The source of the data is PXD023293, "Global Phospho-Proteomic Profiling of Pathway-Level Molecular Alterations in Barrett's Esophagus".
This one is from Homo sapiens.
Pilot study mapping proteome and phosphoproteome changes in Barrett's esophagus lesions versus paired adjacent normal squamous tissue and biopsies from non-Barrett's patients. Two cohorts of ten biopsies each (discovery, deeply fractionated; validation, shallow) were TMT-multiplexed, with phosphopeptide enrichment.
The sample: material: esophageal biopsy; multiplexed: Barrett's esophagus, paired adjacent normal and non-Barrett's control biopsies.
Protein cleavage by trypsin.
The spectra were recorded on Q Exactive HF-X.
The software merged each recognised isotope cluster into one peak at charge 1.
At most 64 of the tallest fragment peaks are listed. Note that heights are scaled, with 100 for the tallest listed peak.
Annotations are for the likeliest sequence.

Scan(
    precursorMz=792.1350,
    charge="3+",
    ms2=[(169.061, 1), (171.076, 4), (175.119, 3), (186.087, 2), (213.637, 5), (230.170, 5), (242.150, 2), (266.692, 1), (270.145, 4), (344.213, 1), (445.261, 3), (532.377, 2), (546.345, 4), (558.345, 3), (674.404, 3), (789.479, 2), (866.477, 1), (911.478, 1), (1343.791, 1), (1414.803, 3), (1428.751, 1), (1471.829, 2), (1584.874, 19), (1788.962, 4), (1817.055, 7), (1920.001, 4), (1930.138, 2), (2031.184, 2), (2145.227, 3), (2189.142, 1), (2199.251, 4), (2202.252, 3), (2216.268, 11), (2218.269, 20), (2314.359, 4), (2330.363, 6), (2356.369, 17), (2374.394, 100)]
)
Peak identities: 175.12 -> y1 +R | 532.38 -> y2 +K(tmt) | 266.69 -> y2 2+ | 789.48 -> y4 +QE | 1817.06 -> y11 | 1930.14 -> y12 +L | 2031.18 -> y13 +T | 344.21 -> b1 +(tmt)-N | 445.26 -> b2 +T | 558.35 -> b3 +L | 1343.79 -> b8 | 2374.39 -> p | 230.17 -> tag ion
Match: (tmt)-NTLPTK(tmt)ETIEQEK(tmt)R
Conf.: 90%
Alternatives: none
Formula: C95[13C]12H183N24[15N]3O32; Theoretical neutral mass: 2373.3836 Da; Taxon: Homo sapiens; Residues the ladder does not order: P4-T8, I9-E10, Q11-E12